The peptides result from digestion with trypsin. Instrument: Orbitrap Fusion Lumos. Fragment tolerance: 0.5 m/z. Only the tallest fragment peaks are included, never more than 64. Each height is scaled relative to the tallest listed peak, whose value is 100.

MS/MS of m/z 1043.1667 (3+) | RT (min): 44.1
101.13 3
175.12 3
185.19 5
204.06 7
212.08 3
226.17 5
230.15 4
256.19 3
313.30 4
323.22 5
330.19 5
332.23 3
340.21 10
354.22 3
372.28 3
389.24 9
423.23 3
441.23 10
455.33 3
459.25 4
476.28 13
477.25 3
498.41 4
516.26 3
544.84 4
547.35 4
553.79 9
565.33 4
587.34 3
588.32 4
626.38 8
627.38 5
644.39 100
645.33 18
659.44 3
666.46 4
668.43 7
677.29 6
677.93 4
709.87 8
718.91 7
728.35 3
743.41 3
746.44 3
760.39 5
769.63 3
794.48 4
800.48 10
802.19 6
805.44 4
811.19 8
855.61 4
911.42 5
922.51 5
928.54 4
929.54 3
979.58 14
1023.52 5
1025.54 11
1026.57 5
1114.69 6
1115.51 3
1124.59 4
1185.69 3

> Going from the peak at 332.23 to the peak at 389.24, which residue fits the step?
The match is glycine (G): gap 57.01, residue mass 57.02.

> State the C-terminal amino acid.
Lysine, i.e. K.

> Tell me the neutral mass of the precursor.
In daltons, 3126.478, from (m/z − 1.00728) × 3.

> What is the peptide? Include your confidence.
NPQPQTQQTTQTTTTAAGSAADQGVPASGQGK [99%]

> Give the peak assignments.
mz,ion
212.08,b2
332.23,y3
340.21,b3
389.24,y4
459.25,y5-NH3
476.28,y5
477.25,y5 13C
547.35,y6
565.33,b5
626.38,y7-H2O
644.39,y7
645.33,y7 13C
666.46,b6
743.41,y8
794.48,b7
800.48,y9
922.51,b8
928.54,y10
929.54,y10 13C
1023.52,b9
1025.54,y11-H2O
1114.69,y12
1115.51,y12 13C
1124.59,b10
1185.69,y13